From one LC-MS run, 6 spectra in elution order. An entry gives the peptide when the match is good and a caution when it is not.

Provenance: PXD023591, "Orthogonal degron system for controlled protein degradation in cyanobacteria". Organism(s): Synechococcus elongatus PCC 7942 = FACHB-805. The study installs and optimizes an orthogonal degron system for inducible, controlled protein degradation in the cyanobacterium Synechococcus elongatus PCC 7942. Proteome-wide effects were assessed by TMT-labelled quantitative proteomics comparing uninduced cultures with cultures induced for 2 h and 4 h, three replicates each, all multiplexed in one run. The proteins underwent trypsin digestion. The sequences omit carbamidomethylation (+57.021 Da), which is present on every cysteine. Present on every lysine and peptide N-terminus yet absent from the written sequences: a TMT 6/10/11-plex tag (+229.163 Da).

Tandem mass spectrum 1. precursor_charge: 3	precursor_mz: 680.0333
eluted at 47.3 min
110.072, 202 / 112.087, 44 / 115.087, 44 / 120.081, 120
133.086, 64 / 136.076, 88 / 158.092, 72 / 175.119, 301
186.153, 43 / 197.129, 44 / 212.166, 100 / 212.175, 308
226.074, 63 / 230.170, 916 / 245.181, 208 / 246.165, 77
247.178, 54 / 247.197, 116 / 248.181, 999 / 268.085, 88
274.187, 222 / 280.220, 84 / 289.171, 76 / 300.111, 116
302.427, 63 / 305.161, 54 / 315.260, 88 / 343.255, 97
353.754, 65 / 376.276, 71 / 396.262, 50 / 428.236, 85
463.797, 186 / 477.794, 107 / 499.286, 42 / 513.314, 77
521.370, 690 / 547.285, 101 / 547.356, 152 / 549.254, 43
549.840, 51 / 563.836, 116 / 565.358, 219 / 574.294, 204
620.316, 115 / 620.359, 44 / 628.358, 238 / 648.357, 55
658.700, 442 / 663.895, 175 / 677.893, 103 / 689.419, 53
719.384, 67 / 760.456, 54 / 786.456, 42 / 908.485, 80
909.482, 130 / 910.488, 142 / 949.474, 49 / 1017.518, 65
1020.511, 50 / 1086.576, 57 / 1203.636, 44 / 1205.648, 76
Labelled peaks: {"y_1 +R": 175.119, "b_3 2+ +KFG": 396.262, "b_4 2+ +Y": 477.794, "b_5 2+ +A": 513.314, "b_6 2+ +T": 563.836, "b_7 2+ +E": 628.358, "b_8 2+ +V": 677.893, "y_1-NH3": 158.092, "y_2-NH3": 305.161, "y_6-CH4SO": 620.316, "y_7-CH4SO": 719.384, "y_9-CH4SO": 949.474, "y_10-CH4SO": 1020.511, "precursor-CH4SO 3+": 658.700, "immonium R-NH3": 112.087, "immonium F": 120.081, "immonium Y": 136.076, "whole tag": 230.170}
Ranked matches:
1. KFGYATEVM[Oxidation]GASFR, 90%
Mods: oxidation on M9; Formula: C87[13C]8H146N20[15N]2O25S; Theoretical neutral mass: 2037.0759 Da; Precursor error: +1.1 ppm

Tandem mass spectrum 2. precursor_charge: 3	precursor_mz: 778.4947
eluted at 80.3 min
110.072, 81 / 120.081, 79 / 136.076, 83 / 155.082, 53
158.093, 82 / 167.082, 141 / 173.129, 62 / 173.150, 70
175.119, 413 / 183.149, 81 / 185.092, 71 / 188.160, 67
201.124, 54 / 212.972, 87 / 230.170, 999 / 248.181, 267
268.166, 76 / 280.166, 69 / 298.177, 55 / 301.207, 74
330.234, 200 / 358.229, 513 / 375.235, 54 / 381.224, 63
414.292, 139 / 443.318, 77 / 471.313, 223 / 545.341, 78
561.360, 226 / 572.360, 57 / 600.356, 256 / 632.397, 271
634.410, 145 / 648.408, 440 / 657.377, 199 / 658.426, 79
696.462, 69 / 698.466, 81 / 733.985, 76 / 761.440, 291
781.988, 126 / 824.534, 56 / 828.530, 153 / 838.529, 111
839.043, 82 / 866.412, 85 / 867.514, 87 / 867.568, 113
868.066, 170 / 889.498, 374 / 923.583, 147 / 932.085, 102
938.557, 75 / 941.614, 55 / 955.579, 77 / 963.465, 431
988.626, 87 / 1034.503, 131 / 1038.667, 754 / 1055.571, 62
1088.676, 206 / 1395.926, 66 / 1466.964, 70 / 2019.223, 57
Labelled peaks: {"y_1 +R": 175.119, "y_3 +TV": 375.235, "y_5 +GI": 545.341, "y_6 +L": 658.426, "y_8 +GI": 828.530, "y_9 +L": 941.614, "y_10 +P": 1038.667, "y_11 +K": 1395.926, "y_11 2+": 698.466, "y_12 +A": 1466.964, "y_12 2+": 733.985, "y_15 2+ +GPI": 867.568, "y_16 2+ +E": 932.085, "y_17 2+ +I": 988.626, "b_1 +Q": 358.229, "b_2 +I": 471.313, "b_3 +E": 600.356, "b_4 +G": 657.377, "b_6 +PI": 867.514, "b_7 +A": 938.557, "b_8 2+ +K": 648.408, "b_11 2+ +PLG": 781.988, "b_12 2+ +I": 838.529, "b_14 2+ +LG": 923.583, "y_1-NH3": 158.093, "a_1": 330.234, "a_2": 443.318, "a_3": 572.360, "int(GP)": 155.082, "int(TV-CO)": 173.129, "int(TV)": 201.124, "int(GPI)": 268.166, "whole tag": 230.170, "y_15 2+ isotope": 868.066}
Ranked matches:
1. QIEGPIAKPLGILGITVR, 99%
Mods: only the fixed ones; Formula: C102[13C]8H191N25[15N]2O27; Theoretical neutral mass: 2332.4612 Da; Precursor error: +0.5 ppm; Protein's organism: Synechococcus elongatus

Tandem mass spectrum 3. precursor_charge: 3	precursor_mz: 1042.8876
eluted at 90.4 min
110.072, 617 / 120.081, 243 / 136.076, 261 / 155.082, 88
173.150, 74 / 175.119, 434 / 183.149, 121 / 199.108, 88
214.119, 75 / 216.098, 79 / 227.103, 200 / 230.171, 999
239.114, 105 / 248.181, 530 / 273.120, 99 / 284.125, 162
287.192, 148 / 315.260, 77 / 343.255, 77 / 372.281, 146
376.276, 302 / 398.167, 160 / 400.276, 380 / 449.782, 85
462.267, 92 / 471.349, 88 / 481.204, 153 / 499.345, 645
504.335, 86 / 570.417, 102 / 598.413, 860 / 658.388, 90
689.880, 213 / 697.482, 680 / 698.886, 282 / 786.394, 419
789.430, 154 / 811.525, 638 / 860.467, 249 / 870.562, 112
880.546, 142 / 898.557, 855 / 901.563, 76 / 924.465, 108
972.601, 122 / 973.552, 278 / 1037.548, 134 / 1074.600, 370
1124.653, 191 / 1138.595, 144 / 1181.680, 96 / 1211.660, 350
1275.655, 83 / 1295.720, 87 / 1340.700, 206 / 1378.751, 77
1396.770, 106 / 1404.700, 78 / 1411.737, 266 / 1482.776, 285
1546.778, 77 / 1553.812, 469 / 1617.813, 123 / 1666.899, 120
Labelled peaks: {"y_1 +R": 175.119, "y_4 +SLS": 462.267, "y_8": 924.465, "y_9 +L": 1037.548, "y_10 +T": 1138.595, "y_11 +H": 1275.655, "y_12 +E": 1404.700, "y_14 +AA": 1546.778, "y_15 +A": 1617.813, "b_1 +G": 287.192, "b_2 +I": 400.276, "b_3 +V": 499.345, "b_4 +V": 598.413, "b_5 +V": 697.482, "b_6 +N": 811.525, "b_7 +S": 898.557, "b_9 +PE": 1124.653, "b_10 +G": 1181.680, "b_11 +N": 1295.720, "b_12 +T": 1396.770, "y_6-CH4SO": 658.388, "y_7-CH4SO": 789.430, "y_8-CH4SO": 860.467, "y_9-CH4SO": 973.552, "y_10-CH4SO": 1074.600, "y_11-CH4SO": 1211.660, "y_12-CH4SO": 1340.700, "y_14-CH4SO": 1482.776, "y_15-CH4SO": 1553.812, "y_16-CH4SO": 1666.899, "y_27-H2O 2+": 1411.737, "b_7-H2O": 880.546, "b_12-H2O": 1378.751, "a_2": 372.281, "a_3": 471.349, "a_4": 570.417, "a_7": 870.562, "int(PE-CO)": 199.108, "int(VN)": 214.119, "int(NT)": 216.098, "int(PE)": 227.103, "int(HT)": 239.114, "int(GNT)": 273.120, "int(PEG)": 284.125, "int(PEGN)": 398.167, "immonium H": 110.072, "whole tag": 230.171}
Ranked matches:
1. GIVVVNSPEGNTIAAAEHTLAMM[Oxidation]LSLSR, 50%
2. GIVVVNSPEGNTIAAAEHTLAM[Oxidation]MLSLSR, 50%
The peaks do not settle the modification site.
Protein's organism: Synechococcus elongatus

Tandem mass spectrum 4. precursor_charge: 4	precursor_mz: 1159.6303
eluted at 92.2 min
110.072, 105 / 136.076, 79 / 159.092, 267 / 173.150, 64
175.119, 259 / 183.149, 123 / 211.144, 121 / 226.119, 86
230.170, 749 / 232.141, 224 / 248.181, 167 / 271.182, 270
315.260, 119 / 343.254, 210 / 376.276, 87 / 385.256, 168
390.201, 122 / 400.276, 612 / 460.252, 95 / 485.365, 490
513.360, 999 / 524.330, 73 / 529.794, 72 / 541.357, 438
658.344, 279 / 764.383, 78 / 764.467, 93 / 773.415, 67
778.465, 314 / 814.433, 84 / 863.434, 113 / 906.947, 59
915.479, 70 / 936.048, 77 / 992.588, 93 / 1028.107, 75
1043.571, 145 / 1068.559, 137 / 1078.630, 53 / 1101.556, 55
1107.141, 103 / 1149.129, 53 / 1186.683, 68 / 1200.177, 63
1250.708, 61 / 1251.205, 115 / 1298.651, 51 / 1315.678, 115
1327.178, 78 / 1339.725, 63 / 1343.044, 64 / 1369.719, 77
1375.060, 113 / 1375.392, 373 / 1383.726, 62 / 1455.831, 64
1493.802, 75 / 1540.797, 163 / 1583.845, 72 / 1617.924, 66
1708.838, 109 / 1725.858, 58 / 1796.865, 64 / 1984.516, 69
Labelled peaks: {"y_1 +R": 175.119, "y_3 +PI": 385.256, "y_4 +R": 541.357, "y_4 2+": 271.182, "y_9 2+": 529.794, "y_11 +QE": 1315.678, "y_11 2+": 658.344, "y_13 2+ +PD": 764.383, "y_15 +PT": 1725.858, "y_15 2+": 863.434, "y_16 2+ +S": 906.947, "y_19 2+ +PLL": 1068.559, "y_28 2+": 1540.797, "y_35 3+": 1375.060, "b_1 +L": 343.254, "b_2 +G": 400.276, "b_3 +I": 513.360, "b_10 2+": 778.465, "b_13 2+ +PFA": 936.048, "b_14 2+ +L": 992.588, "b_15 2+ +A": 1028.107, "b_16 2+ +T": 1078.630, "b_17 2+ +G": 1107.141, "b_18 2+ +W": 1200.177, "b_19 2+ +T": 1250.708, "b_23 2+": 1455.831, "y_4-NH3": 524.330, "y_11-NH3": 1298.651, "y_15-NH3": 1708.838, "a_1": 315.260, "a_3": 485.365, "int(IP-CO)": 183.149, "int(IP)": 211.144, "immonium Y": 136.076, "immonium W": 159.092, "whole tag": 230.170, "b_19 2+ isotope": 1251.205, "y_35 3+ isotope": 1375.392}
Ranked matches:
1. LGIPPAYEQKPFALATGWTPLLSPTPDQESMAIDRPIR, 99%
Mods: only the fixed ones; Formula: C207[13C]8H338N50[15N]2O59S; Theoretical neutral mass: 4634.4977 Da; Precursor error: -1.2 ppm

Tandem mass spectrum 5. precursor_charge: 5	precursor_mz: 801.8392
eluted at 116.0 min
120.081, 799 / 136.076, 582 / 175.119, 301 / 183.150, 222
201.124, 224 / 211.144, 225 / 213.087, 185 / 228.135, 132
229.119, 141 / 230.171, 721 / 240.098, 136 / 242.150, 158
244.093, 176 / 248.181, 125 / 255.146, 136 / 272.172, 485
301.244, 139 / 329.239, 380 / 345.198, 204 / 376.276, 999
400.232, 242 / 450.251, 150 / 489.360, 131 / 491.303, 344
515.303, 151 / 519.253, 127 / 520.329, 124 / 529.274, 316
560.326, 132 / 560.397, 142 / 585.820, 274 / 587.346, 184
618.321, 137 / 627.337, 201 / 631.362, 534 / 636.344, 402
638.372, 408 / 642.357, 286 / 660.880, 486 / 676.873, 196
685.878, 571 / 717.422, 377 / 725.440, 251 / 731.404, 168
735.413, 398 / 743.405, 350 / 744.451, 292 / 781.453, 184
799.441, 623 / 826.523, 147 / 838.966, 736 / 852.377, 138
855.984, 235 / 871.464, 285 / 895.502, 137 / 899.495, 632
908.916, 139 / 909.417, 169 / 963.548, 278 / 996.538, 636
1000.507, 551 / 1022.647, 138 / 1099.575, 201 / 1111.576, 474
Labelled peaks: {"y_1 +R": 175.119, "y_5": 519.253, "y_6 +V": 618.321, "y_7 +L": 731.404, "y_9 +PA": 899.495, "y_9 2+": 450.251, "y_11 +PD": 1111.576, "b_8 2+": 585.820, "b_9 2+ +T": 636.344, "b_10 2+ +V": 685.878, "b_11 2+ +V": 735.413, "b_12 2+ +Q": 799.441, "b_13 2+ +L": 855.984, "b_10-H2O 2+": 676.873, "int(GDA)": 244.093, "immonium F": 120.081, "whole tag": 230.171}
Ranked matches:
1. QRIEADIDTVVQLFPIISAQLGDAAPDPALVEGSAR, 90%
Mods: only the fixed ones; Formula: C174[13C]4H291N46[15N]O57; Theoretical neutral mass: 4004.1421 Da; Precursor error: +4.4 ppm

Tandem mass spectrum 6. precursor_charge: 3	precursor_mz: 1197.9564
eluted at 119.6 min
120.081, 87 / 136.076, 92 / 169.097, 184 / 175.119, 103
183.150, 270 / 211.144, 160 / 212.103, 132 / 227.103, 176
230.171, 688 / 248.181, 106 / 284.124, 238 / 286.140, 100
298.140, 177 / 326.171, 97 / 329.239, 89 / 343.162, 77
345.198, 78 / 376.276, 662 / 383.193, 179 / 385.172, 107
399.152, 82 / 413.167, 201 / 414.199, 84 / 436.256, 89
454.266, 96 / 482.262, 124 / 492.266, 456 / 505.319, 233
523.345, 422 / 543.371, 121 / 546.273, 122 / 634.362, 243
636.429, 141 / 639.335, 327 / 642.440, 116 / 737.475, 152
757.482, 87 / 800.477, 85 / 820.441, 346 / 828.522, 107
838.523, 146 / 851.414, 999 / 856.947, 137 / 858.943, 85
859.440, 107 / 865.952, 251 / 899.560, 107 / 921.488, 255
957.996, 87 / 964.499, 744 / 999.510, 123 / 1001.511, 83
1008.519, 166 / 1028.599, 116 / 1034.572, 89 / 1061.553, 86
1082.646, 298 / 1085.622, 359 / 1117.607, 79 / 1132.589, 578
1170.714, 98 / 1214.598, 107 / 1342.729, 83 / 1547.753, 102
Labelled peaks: {"y_1 +K": 376.276, "y_2 +E": 505.319, "y_3 +E": 634.362, "y_4 +W": 820.441, "y_5 +T": 921.488, "y_6 +L": 1034.572, "b_2 +FD": 492.266, "b_3 +F": 639.335, "b_5 +PD": 851.414, "b_6 +I": 964.499, "b_7 +P": 1061.553, "b_8 +A": 1132.589, "b_10 +PI": 1342.729, "y_7-CH4SO": 1117.607, "y_11-CH4SO": 1547.753, "int(PA)": 169.097, "int(IP-CO)": 183.150, "int(IP)": 211.144, "int(PDI)": 326.171, "immonium F": 120.081, "whole tag": 230.171}
Ranked matches:
1. FDFPDIPAPINGVAAILSNNDM[Oxidation]LTWEEK, 90%
Mods: oxidation on M22; Formula: C158[13C]8H253N35[15N]2O49S; Theoretical neutral mass: 3590.8373 Da; Precursor error: +2.8 ppm